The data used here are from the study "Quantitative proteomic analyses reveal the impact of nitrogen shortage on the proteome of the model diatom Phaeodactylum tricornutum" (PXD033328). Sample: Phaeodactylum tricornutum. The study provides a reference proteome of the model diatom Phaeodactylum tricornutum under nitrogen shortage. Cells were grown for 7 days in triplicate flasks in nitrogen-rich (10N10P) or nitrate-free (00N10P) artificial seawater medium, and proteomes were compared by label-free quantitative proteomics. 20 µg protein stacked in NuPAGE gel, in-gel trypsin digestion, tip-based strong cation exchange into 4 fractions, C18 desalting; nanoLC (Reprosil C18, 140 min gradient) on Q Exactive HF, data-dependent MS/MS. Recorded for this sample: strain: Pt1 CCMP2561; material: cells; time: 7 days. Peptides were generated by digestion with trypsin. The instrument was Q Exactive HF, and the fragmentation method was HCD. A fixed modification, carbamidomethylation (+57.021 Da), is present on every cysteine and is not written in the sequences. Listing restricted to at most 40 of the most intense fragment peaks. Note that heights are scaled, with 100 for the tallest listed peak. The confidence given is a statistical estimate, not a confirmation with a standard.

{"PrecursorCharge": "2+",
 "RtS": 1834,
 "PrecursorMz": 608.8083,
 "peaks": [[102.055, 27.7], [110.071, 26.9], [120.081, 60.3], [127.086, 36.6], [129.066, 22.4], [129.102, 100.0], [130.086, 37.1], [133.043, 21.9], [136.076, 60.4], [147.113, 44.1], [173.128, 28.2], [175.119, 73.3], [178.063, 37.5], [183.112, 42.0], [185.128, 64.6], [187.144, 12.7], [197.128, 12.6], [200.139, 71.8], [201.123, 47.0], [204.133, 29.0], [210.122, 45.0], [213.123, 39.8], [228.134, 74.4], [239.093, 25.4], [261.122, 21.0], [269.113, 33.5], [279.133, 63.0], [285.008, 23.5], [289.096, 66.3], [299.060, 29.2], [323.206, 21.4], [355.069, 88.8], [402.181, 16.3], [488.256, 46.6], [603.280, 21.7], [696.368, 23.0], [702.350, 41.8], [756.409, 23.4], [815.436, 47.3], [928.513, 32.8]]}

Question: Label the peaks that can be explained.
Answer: 175.119 is y1 +R; 488.256 is y5; 603.280 is y6 +D; 702.350 is y7 +V; 815.436 is y8 +L; 928.513 is y9 +I; 289.096 is b2 +CQ; 402.181 is b3 +I; 133.043 is a1

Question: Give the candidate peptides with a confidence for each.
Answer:
1. CQILVDAANGR | 0.99

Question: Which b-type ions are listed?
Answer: b2 and b3.